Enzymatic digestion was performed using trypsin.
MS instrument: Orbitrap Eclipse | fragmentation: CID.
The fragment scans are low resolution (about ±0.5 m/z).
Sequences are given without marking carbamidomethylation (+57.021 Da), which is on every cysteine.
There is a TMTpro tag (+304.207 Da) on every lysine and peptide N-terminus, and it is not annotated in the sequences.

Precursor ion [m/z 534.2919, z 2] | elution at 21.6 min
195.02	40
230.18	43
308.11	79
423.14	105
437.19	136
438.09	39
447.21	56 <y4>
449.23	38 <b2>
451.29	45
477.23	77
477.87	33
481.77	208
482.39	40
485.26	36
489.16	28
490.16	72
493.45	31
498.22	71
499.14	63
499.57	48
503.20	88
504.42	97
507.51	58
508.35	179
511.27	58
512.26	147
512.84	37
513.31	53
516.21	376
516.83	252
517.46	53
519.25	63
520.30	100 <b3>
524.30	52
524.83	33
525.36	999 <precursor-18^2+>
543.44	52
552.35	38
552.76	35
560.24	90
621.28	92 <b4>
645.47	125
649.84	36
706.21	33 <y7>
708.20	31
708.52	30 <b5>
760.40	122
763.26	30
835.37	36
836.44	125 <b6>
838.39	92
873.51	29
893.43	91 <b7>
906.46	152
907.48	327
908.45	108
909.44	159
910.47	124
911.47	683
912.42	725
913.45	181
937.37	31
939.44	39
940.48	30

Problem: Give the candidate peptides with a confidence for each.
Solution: GSATSQGR
Assignment confidence: 99%